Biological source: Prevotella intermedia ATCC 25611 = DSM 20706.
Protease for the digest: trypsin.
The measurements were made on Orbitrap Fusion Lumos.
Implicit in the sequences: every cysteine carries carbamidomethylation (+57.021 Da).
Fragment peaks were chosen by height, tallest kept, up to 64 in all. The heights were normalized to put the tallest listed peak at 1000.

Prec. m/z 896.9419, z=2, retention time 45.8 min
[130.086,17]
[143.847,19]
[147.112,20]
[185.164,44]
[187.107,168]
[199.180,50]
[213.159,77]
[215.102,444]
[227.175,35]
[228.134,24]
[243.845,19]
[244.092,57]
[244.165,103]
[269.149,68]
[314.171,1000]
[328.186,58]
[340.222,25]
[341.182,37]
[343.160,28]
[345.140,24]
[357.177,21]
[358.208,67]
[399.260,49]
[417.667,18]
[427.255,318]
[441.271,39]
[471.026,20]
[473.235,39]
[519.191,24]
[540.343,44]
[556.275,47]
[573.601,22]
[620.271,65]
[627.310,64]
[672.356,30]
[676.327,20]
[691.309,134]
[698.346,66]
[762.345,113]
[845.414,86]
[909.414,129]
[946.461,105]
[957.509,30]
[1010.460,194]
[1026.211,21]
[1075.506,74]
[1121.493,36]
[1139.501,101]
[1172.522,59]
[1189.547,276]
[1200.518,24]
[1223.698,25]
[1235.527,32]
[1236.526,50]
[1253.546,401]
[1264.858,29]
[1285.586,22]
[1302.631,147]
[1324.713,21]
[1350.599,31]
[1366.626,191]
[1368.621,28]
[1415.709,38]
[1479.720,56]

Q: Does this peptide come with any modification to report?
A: Yes, record oxidation on M12.

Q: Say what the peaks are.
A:
- y1, 147.112
- y2, 244.165
- y3, 358.208
- y4, 473.235
- y5, 620.271
- y6, 691.309
- y7, 762.345
- y8, 909.414
- y9, 1010.460
- y10, 1139.501
- y11, 1253.546
- y12, 1366.626
- y13, 1479.720
- b2, 215.102
- b3, 314.171
- b4, 427.255
- b5, 540.343
- y1-NH3, 130.086
- y3-NH3, 341.182
- y5-CH4SO, 556.275
- y6-CH4SO, 627.310
- y7-CH4SO, 698.346
- y8-CH4SO, 845.414
- y9-CH4SO, 946.461
- y10-CH4SO, 1075.506
- y10-H2O, 1121.493
- y11-CH4SO, 1189.547
- y11-H2O, 1235.527
- y11-NH3, 1236.526
- y13-CH4SO, 1415.709
- b12-H2O, 1302.631
- a2, 187.107
- a4, 399.260
- int(VL-CO), 185.164
- int(LI-CO), 199.180
- int(VL), 213.159
- int(LI), 227.175
- int(IN), 228.134
- int(NE), 244.092
- int(NET), 345.140
- int(INE), 357.177

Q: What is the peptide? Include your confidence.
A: DVVLINETFAAM(ox)DNPK (99%)